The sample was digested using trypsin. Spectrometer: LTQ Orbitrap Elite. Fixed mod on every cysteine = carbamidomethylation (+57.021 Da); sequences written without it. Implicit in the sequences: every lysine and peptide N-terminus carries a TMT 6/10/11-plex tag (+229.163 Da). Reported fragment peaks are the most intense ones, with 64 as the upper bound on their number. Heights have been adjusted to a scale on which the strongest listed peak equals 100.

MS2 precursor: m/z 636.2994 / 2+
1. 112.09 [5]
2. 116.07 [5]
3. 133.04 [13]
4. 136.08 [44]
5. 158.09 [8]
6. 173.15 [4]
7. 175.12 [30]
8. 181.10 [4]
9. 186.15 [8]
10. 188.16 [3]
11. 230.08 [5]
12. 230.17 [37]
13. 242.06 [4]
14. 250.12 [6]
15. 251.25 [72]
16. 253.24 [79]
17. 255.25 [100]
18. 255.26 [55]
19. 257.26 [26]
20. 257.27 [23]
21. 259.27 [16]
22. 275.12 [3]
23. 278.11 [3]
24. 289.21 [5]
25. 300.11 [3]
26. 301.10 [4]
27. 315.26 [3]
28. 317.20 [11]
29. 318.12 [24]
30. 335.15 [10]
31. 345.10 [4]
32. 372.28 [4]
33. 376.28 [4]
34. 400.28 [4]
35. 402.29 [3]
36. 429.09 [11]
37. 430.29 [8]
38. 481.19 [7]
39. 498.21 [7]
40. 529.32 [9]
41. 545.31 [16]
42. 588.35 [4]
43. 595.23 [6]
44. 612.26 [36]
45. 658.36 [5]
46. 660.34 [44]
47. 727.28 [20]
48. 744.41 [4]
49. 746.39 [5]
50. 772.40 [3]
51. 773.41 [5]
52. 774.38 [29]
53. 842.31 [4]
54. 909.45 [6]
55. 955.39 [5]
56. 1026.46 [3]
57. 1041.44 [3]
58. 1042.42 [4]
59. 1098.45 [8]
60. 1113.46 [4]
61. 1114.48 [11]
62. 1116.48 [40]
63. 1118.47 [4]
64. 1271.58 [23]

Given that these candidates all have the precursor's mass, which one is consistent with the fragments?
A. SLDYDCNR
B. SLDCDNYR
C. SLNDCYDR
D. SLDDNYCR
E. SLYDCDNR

(D)
Matched fragment ions of the b and y series: 7 for A, 7 for B, 5 for C, 12 for D and 5 for E.

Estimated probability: 99%
Fragment matches: imm. R-NH3 = 112.09, imm. C(cam) = 133.04, imm. Y = 136.08, y1-NH3 = 158.09, y1 = 175.12, whole tag = 230.17, a1 = 289.21, b1 = 317.20, y2-NH3 = 318.12, y2 = 335.15, internal DDN = 345.10, a2 = 402.29, b2 = 430.29, y3-NH3 = 481.19, y3 = 498.21, b3 = 545.31, y4-NH3 = 595.23, y4 = 612.26, b4 = 660.34, y5 = 727.28, a5 = 746.39, b5 = 774.38, y6 = 842.31, y7 = 955.39, parent = 1271.58